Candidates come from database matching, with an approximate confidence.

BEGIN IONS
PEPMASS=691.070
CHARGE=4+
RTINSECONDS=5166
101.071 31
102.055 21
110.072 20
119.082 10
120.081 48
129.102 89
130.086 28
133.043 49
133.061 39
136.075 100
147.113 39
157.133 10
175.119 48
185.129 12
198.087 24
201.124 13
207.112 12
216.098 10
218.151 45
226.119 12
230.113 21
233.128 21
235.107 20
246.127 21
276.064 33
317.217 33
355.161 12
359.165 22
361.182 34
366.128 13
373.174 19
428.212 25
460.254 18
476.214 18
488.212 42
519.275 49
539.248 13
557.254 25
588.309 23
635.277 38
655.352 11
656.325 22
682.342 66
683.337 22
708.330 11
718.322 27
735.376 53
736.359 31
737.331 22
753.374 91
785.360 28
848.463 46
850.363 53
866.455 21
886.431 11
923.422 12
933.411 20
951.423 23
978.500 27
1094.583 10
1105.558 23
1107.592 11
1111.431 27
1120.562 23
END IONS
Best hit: SRDEFTNTC[Carbamidomethyl]PSDKEVEIAYSDVAK (confident, 99%)
Intensity explained: 71%
Bonds covered: 14 of 23
From protein: Chloride intracellular channel protein 4 (CLIC4, Q9Y696)
Residues: 226-249
Fragment matches:
- imm. E, 102.055
- imm. F, 120.081
- y1-H2O, 129.102
- y1-NH3, 130.086
- imm. C(cam), 133.043
- imm. Y, 136.075
- y1, 147.113
- internal IA-CO, 157.133
- internal IA, 185.129
- internal TN-H2O, 198.087
- y2-NH3, 201.124
- internal AY-CO, 207.112
- internal TN, 216.098
- y2, 218.151
- internal AY, 235.107
- y3, 317.217
- internal DKE-H2O, 355.161
- b3, 359.165
- internal YSD, 366.128
- internal DKE, 373.174
- internal PSDK, 428.212
- b8++, 476.214
- b4, 488.212
- y5, 519.275
- internal PSDKE, 557.254
- b5, 635.277
- internal PSDKEV, 656.325
- y6, 682.342
- b6-H2O, 718.322
- y7-H2O, 735.376
- y7-NH3, 736.359
- y7, 753.374
- y8-H2O, 848.463
- b7, 850.363
- y8, 866.455
- a8, 923.422
- b8-H2O, 933.411
- b8, 951.423
- y10, 1094.583
- b9, 1111.431

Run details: Source organism: Homo sapiens. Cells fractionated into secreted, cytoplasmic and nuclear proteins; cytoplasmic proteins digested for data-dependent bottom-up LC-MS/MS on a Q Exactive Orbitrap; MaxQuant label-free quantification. Recorded for this sample: strain: HUVEC (primary human umbilical vein endothelial cells); material: endothelial cells; extract: cytoplasmic protein fraction; treatment: untreated control; method: Q Exactive, data-dependent acquisition, label-free. Fragmentation was done with HCD.